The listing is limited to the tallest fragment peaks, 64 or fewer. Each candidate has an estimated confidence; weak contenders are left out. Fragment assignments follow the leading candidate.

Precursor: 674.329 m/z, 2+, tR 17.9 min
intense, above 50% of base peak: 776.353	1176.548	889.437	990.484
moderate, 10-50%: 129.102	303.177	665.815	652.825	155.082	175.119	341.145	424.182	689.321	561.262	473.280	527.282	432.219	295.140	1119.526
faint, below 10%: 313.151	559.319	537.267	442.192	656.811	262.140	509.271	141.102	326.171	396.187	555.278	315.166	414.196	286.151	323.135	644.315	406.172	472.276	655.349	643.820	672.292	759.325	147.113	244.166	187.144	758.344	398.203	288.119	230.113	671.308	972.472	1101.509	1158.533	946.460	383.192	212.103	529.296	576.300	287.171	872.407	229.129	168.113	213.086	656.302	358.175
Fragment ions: y1 at 175.119 | b2-NH3 at 212.103 | b2 at 229.129 | y2-NH3 at 286.151 | int. GET at 288.119 | y2 at 303.177 | b3-NH3 at 341.145 | b3 at 358.175 | y3 at 432.219 | b4-NH3 at 442.192 | b5-NH3 at 555.278 | y4 at 561.262 | parent-NH3^2+ at 665.815 | y5-H2O at 671.308 | y5-NH3 at 672.292 | y5 at 689.321 | y6-H2O at 758.344 | y6-NH3 at 759.325 | y6 at 776.353 | y7-NH3 at 872.407 | y7 at 889.437 | y8-H2O at 972.472 | y8 at 990.484 | y9-H2O at 1101.509 | y9 at 1119.526 | y10-H2O at 1158.533 | y10 at 1176.548
Leading candidate: [+43.0058]-KGETLSQEEQR (prob. 0.99)
Molecular formula: C53H90N18O23; Calculated monoisotopic mass: 1346.6426 Da; Explained intensity: 61%; Backbone bonds with an ion: 10 of 10; From protein: Choline/ethanolamine kinase (CHKB, Q9Y259); Precursor neutral mass: 1346.643 Da; Residues whose order the peaks leave open: none

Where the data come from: Source species: Homo sapiens. Sample details: clinical group: histologically normal; time: adult; material: CD4+ T cells; extract: basic reversed-phase peptide fractionation; method: basic reversed-phase fractionation, LTQ Orbitrap Elite; fraction: 13. Protein digestion was performed with trypsin. The experiment used HCD for fragmentation.